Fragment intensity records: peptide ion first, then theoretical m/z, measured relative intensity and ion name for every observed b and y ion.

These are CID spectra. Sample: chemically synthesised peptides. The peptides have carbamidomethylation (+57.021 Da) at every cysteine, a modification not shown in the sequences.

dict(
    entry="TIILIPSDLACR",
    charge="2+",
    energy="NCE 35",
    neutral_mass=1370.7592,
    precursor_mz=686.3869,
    peak_mz=[215.139,328.223,335.150,361.169,406.187,409.695,441.307,466.237,519.271,522.779,554.391,579.321,634.298,635.863,651.444,721.330,738.476,818.383,853.503,931.467,966.587,1037.624,1044.551,1157.635,1197.655],
    I=[2,7,1,1,1,1,21,1,1,1,30,9,1,1,1,1,1,100,1,13,1,1,6,3,1],
    label=["b(2)","b(3)","y(2)","y(6)(2+)","y(3)","y(7)(2+)","b(4)","y(8)(2+)","y(4)","y(9)(2+)","b(5)","y(10)(2+)","y(5)","y(11)(2+)","b(6)","y(6)","b(7)","y(7)","b(8)","y(8)","b(9)","b(10)","y(9)","y(10)","b(11)"]
)

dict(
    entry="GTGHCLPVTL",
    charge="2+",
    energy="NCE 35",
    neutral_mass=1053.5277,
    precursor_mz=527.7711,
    peak_mz=[159.076,216.098,233.150,257.097,313.639,332.218,353.157,362.166,411.700,420.226,429.271,448.737,462.224,499.260,513.187,542.355,626.271,702.385,723.324,822.393,839.444,896.466,923.440],
    I=[1,1,40,1,1,1,1,1,8,2,32,31,100,1,1,1,36,1,2,74,1,1,6],
    label=["b(2)","b(3)","y(2)","b(5)(2+)","b(6)(2+)","y(3)","b(4)","b(7)(2+)","b(8)(2+)","y(7)(2+)","y(4)","y(8)(2+)","b(9)(2+)","y(9)(2+)","b(5)","y(5)","b(6)","y(6)","b(7)","b(8)","y(7)","y(8)","b(9)"]
)

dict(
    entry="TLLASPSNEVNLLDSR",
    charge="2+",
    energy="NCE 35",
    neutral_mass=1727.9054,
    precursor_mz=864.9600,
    peak_mz=[262.151,328.223,377.178,399.260,473.254,486.292,490.262,530.275,573.791,583.345,603.346,622.318,665.833,670.377,701.352,717.389,757.894,784.420,814.436,816.457,913.463,945.500,1012.531,1059.543,1126.574,1146.575,1239.658,1243.628,1330.660,1352.742,1401.697,1467.769,1514.781,1554.801],
    I=[4,5,7,5,1,10,7,1,1,1,5,13,12,1,7,14,30,1,1,9,3,5,5,4,2,5,6,100,37,6,14,5,2,1],
    label=["y(2)","b(3)","y(3)","b(4)","y(8)(2+)","b(5)","y(4)","y(9)(2+)","y(10)(2+)","b(6)","y(5)","y(11)(2+)","y(12)(2+)","b(7)","y(13)(2+)","y(6)","y(14)(2+)","b(8)","y(15)(2+)","y(7)","b(9)","y(8)","b(10)","y(9)","b(11)","y(10)","b(12)","y(11)","y(12)","b(13)","y(13)","b(14)","y(14)","b(15)"]
)

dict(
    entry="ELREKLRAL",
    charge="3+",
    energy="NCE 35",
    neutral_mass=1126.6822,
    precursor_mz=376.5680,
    peak_mz=[132.102,200.121,203.139,236.666,243.134,300.713,328.690,359.240,365.235,385.232,399.235,443.285,463.283,472.324,498.801,499.827,528.278,600.419,656.373,729.462,769.457],
    I=[5,1,4,38,2,27,1,45,34,4,3,41,3,100,87,19,8,2,6,1,1],
    label=["y(1)","b(3)(2+)","y(2)","y(4)(2+)","b(2)","y(5)(2+)","b(5)(2+)","y(3)","y(6)(2+)","b(6)(2+)","b(3)","y(7)(2+)","b(7)(2+)","y(4)","b(8)(2+)","y(8)(2+)","b(4)","y(5)","b(5)","y(6)","b(6)"]
)

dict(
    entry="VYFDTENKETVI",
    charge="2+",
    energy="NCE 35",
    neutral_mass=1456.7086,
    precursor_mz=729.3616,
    peak_mz=[231.170,263.139,332.218,352.203,410.207,461.261,467.248,499.235,525.234,563.756,589.356,598.296,614.280,626.282,663.814,703.398,755.325,832.441,869.368,933.489,997.463,1048.516,1126.505,1195.584,1227.553,1326.621],
    I=[6,4,2,1,7,1,1,1,6,4,4,12,71,4,100,6,6,2,4,3,4,4,11,6,41,12],
    label=["y(2)","b(2)","y(3)","y(6)(2+)","b(3)","y(4)","y(8)(2+)","b(8)(2+)","b(4)","b(9)(2+)","y(5)","y(10)(2+)","b(10)(2+)","b(5)","b(11)(2+)","y(6)","b(6)","y(7)","b(7)","y(8)","b(8)","y(9)","b(9)","y(10)","b(10)","b(11)"]
)

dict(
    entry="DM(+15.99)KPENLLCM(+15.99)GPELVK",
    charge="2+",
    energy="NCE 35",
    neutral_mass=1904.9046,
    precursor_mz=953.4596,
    peak_mz=[359.265,391.165,475.228,479.239,488.217,488.308,531.770,559.254,585.361,588.312,617.260,642.382,645.333,661.283,709.809,731.303,758.381,774.331,789.417,822.428,830.873,844.387,880.407,895.946,949.448,957.471,1062.532,1117.502,1175.616,1264.537,1289.659,1321.558,1418.611,1418.702,1515.755,1547.654,1643.849,1660.738,1759.806],
    I=[2,1,1,1,1,1,1,1,2,1,2,5,1,1,1,2,4,2,4,17,2,3,6,100,1,1,6,2,3,1,5,1,1,1,27,2,1,1,1],
    label=["y(3)","b(3)","y(8)(2+)","b(8)(2+)","b(4)","y(4)","y(9)(2+)","b(9)(2+)","y(5)","y(10)(2+)","b(5)","y(6)","y(11)(2+)","b(11)(2+)","b(12)(2+)","b(6)","y(13)(2+)","b(13)(2+)","y(7)","y(14)(2+)","b(14)(2+)","b(7)","b(15)(2+)","y(15)(2+)","y(8)","b(8)","y(9)","b(9)","y(10)","b(10)","y(11)","b(11)","b(12)","y(12)","y(13)","b(13)","y(14)","b(14)","b(15)"]
)

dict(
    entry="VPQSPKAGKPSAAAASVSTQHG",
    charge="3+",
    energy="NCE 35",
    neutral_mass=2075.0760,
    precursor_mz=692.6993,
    peak_mz=[197.128,213.098,265.122,325.187,341.157,358.172,383.216,412.219,429.209,442.204,447.264,495.790,500.246,509.272,529.237,574.825,592.289,610.343,628.305,637.367,645.862,656.336,681.380,708.404,715.337,720.365,724.896,765.425,774.431,784.413,786.374,817.947,832.939,857.411,868.471,876.455,893.520,928.448,932.500,940.485,989.011,990.573,999.485,1077.605,1086.517,1148.642,1183.570,1219.679,1290.716,1311.665,1361.754,1368.687,1439.724,1567.819],
    I=[1,13,1,6,3,2,1,13,1,12,7,8,1,2,35,28,33,41,38,13,48,6,71,4,66,4,29,20,30,1,63,15,39,51,12,38,43,32,100,12,3,3,8,1,8,3,11,2,1,1,1,1,1,1],
    label=["b(2)","y(2)","y(5)(2+)","b(3)","y(3)","y(7)(2+)","b(8)(2+)","b(4)","y(9)(2+)","y(4)","b(9)(2+)","b(10)(2+)","y(11)(2+)","b(5)","y(5)","b(12)(2+)","y(13)(2+)","b(13)(2+)","y(6)","b(6)","b(14)(2+)","y(14)(2+)","b(15)(2+)","b(7)","y(7)","y(16)(2+)","b(16)(2+)","b(8)","b(17)(2+)","y(17)(2+)","y(8)","b(18)(2+)","y(18)(2+)","y(9)","b(19)(2+)","y(19)(2+)","b(9)","y(10)","b(20)(2+)","y(20)(2+)","y(21)(2+)","b(10)","y(11)","b(11)","y(12)","b(12)","y(13)","b(13)","b(14)","y(14)","b(15)","y(15)","y(16)","y(17)"]
)

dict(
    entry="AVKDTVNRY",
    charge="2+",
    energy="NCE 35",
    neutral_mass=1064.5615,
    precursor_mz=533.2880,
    peak_mz=[171.113,182.081,207.621,258.145,276.150,299.208,326.674,338.182,384.188,414.235,442.751,448.235,452.225,497.769,515.282,551.294,614.351,652.341,728.394,767.368,884.495,895.463,994.532],
    I=[1,1,1,1,1,2,1,2,1,10,8,100,18,7,3,9,3,26,1,53,1,13,1],
    label=["b(2)","y(1)","b(4)(2+)","b(5)(2+)","y(4)(2+)","b(3)","y(5)(2+)","y(2)","y(6)(2+)","b(4)","b(8)(2+)","y(7)(2+)","y(3)","y(8)(2+)","b(5)","y(4)","b(6)","y(5)","b(7)","y(6)","b(8)","y(7)","y(8)"]
)

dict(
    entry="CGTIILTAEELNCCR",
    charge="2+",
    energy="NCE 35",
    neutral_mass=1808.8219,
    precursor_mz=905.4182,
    peak_mz=[319.107,335.150,432.191,490.700,495.180,526.218,545.275,609.223,633.284,658.359,689.826,722.307,746.368,759.407,825.403,830.444,851.350,959.487,980.392,1051.430,1088.529,1152.477,1201.613,1265.561,1315.656,1378.645,1475.687,1491.729,1592.777,1635.718],
    I=[6,6,8,1,28,1,20,79,1,18,2,38,2,16,2,18,52,11,76,69,28,100,36,89,18,39,9,6,1,4],
    label=["b(3)","y(2)","b(4)","y(7)(2+)","y(3)","y(8)(2+)","b(5)","y(4)","y(10)(2+)","b(6)","y(11)(2+)","y(5)","y(12)(2+)","b(7)","y(14)(2+)","b(8)","y(6)","b(9)","y(7)","y(8)","b(10)","y(9)","b(11)","y(10)","b(12)","y(11)","b(13)","y(12)","y(13)","b(14)"]
)